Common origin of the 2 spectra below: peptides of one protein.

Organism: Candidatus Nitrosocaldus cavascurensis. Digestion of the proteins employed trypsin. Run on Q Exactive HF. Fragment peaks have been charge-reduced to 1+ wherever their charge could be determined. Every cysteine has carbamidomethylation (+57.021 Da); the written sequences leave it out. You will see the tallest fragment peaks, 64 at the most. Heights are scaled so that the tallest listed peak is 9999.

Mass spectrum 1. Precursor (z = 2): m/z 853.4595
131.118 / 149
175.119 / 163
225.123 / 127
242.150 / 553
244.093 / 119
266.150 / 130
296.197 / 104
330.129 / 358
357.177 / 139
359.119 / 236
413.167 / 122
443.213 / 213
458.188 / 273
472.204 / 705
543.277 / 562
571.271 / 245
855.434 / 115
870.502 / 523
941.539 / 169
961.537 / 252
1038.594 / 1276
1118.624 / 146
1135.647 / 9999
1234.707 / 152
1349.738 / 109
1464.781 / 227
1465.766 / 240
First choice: LQDDVPPAPIEEVKR (confident, 99%)
Assigned peaks: 175.119 y1; 225.123 b2-NH3; 242.150 b2; 244.093 internal QD; 266.150 internal PPA; 330.129 internal DDV; 357.177 b3; 359.119 internal QDD; 458.188 internal QDDV; 472.204 b4; 543.277 a5; 571.271 b5; 870.502 y7; 941.539 y8; 1038.594 y9; 1118.624 y10-NH3; 1135.647 y10; 1234.707 y11; 1349.738 y12; 1464.781 y13

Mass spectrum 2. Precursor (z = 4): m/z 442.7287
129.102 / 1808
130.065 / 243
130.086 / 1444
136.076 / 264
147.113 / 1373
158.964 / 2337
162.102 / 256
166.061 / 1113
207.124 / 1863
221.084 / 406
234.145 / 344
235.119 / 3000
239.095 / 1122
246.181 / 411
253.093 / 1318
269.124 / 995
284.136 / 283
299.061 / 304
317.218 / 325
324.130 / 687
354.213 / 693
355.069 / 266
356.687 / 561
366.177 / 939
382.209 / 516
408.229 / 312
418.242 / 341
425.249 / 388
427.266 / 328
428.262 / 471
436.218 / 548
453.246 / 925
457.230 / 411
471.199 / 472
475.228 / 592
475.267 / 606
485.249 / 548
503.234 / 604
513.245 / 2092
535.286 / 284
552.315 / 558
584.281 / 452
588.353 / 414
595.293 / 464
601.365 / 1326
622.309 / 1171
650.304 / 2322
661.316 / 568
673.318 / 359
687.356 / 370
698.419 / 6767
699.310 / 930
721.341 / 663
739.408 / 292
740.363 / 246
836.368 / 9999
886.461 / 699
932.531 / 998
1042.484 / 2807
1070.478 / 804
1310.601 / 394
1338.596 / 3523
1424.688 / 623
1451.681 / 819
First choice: HDIFHADPHPGNIAVK (confident, 99%)
Assigned peaks: 129.102 y1-H2O; 130.086 y1-NH3; 147.113 y1; 207.124 internal PH-CO; 235.119 internal PH; 246.181 y2; 253.093 b2; 269.124 internal PGN; 317.218 y3; 324.130 internal HAD; 366.177 b3; 382.209 internal PGNI; 418.242 y8(2+); 453.246 internal PGNIA; 471.199 internal FHAD; 485.249 a4; 503.234 internal PHPGN; 513.245 b4; 552.315 internal PGNIAV; 601.365 y6; 622.309 a5; 650.304 b5; 698.419 y7; 721.341 b6; 836.368 b7; 932.531 y9; 1042.484 a9; 1070.478 b9; 1310.601 a12; 1338.596 b12; 1451.681 b13

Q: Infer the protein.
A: ABC-1 domain-containing protein (NCAV_0011, A0A2K5ANJ2).

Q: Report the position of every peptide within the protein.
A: LQDDVPPAPIEEVKR (98-112), HDIFHADPHPGNIAVK (283-298).

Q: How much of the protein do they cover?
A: 31 out of 544 residues (6%).